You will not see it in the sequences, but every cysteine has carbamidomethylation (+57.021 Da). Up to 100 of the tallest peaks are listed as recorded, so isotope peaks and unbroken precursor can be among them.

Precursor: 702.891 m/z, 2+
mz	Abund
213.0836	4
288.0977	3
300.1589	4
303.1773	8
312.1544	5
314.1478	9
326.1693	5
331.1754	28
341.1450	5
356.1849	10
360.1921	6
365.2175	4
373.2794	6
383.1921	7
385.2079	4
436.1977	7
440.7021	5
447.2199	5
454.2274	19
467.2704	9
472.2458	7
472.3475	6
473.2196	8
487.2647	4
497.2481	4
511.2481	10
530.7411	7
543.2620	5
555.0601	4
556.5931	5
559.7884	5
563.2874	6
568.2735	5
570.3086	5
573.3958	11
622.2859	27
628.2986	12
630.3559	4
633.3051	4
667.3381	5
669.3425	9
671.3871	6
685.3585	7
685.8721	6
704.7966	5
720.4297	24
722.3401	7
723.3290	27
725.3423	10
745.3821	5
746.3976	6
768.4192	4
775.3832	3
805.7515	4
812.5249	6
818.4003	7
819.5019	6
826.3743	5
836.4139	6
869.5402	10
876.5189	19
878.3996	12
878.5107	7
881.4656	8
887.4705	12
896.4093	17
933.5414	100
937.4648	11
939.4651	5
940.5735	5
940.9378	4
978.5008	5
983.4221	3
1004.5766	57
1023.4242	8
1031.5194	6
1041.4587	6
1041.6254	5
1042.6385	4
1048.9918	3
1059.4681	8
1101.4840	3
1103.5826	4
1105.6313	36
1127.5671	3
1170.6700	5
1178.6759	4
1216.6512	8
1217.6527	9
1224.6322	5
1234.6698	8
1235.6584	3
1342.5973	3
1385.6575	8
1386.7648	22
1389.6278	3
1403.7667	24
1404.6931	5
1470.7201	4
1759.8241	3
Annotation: 373.2794 is y3, 472.3475 is y4, 573.3958 is y5, 720.4297 is y6, 819.5019 is y7, 876.5189 is y8, 933.5414 is y9, 467.2704 is y9^2+, 1004.5766 is y10, 1105.6313 is y11, 1234.6698 is y12, 300.1589 is b3, 685.3585 is b8, 812.5249 is y8-CH4SO, 869.5402 is y9-CH4SO, 1041.6254 is y11-CH4SO, 1170.6700 is y12-CH4SO, 1216.6512 is y12-H2O, 1217.6527 is y12-NH3, 383.1921 is b4-H2O, 454.2274 is b5-H2O, 511.2481 is b6-H2O, 568.2735 is b7-H2O, 667.3381 is b8-H2O, 1127.5671 is b12-H2O
Ranking: {"GLETAGGVM(ox)TVLIK": "low, 50%", "GIETAGGVM(ox)TVLIK": "low, 50%"}
Precursor neutral mass: 1403.767 Da

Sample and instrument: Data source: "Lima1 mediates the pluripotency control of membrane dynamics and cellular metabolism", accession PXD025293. Source species: Mus musculus. Sample conditions: treatment: proximity-dependent biotinylation of Lima1 interactors; extract: anti-biotin antibody enrichment of biotinylated peptides. Proteins were cut into peptides with trypsin. MS/MS acquired on timsTOF Pro. Fragments with a clear isotope pattern were recalculated as singly charged ions.